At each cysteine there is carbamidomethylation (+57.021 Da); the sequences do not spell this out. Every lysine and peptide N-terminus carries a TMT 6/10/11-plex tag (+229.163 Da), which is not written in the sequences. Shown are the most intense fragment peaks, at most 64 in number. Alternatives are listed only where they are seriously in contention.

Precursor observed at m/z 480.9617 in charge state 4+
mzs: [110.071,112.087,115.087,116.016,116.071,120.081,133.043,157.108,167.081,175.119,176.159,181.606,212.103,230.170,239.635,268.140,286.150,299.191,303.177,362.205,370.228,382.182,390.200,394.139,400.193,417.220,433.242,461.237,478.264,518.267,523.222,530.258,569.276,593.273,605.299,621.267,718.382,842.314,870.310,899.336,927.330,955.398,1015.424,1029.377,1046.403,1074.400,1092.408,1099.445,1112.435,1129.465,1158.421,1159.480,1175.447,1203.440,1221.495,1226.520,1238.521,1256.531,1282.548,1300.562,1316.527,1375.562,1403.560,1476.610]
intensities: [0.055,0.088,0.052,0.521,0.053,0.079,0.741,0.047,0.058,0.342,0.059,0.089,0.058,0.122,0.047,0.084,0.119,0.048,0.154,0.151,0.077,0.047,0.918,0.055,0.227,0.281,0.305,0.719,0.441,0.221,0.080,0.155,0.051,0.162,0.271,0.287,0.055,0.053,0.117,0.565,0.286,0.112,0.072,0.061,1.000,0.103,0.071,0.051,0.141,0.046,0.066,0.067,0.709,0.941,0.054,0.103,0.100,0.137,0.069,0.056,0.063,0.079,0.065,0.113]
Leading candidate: unassigned
Neutral mass: 1919.818 Da

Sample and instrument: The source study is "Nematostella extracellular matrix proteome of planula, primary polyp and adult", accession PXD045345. Species of origin: Nematostella vectensis. Sample details: material: decellularized mesoglea (extracellular matrix). Digestion was done with trypsin. The experiment used Q Exactive as its mass spectrometer.